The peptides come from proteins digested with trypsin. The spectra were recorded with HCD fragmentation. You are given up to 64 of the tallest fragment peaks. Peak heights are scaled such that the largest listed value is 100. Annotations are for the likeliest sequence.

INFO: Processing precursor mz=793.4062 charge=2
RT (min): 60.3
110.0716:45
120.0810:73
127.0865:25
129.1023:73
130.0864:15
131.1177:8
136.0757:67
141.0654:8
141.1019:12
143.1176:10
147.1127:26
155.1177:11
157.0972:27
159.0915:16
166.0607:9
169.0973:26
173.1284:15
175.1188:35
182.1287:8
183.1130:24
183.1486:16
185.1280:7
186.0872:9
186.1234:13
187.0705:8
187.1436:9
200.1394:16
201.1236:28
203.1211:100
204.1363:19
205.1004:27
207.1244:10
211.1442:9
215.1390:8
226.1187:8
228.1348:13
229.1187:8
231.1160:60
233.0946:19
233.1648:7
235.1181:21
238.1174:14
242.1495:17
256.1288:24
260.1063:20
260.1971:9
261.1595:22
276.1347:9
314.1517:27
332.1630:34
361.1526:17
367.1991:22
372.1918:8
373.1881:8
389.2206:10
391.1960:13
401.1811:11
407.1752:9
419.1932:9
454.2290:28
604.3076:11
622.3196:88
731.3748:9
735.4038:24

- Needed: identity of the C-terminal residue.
  The residue is lysine (K).

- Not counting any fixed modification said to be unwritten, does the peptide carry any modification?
  No reportable modification.

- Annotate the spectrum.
  147.1127 = y1; 204.1363 = y2; 367.1991 = y3; 454.2290 = y4; 622.3196 = y6; 735.4038 = y7; 231.1160 = b2; 332.1630 = b3; 129.1023 = y1-H2O; 130.0864 = y1-NH3; 186.1234 = y2-H2O; 604.3076 = y6-H2O; 314.1517 = b3-H2O; 203.1211 = a2; 141.1019 = internal PA-CO; 169.0973 = internal PA; 173.1284 = internal VT-CO; 183.1130 = internal VT-H2O; 183.1486 = internal LP-CO; 201.1236 = internal VT; 205.1004 = internal TM-CO; 211.1442 = internal LP; 233.0946 = internal TM; 233.1648 = internal FI-CO; 238.1174 = internal PAS-H2O; 256.1288 = internal PAS; 260.1063 = internal MQ; 261.1595 = internal FI; 276.1347 = internal QF; 361.1526 = internal TMQ; 389.2206 = internal QFI; 407.1752 = internal MQF; 419.1932 = internal PASY; 120.0810 = immonium F; 136.0757 = immonium Y

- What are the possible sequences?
  MVTMQFILPASYGK (prob. 99%)

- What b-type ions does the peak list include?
  b2 and b3.

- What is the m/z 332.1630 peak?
  m/z 332.1630: b3, the first 3 residues (MVT), charge 1+.

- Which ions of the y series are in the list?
  y1, y2, y3, y4, y6 and y7.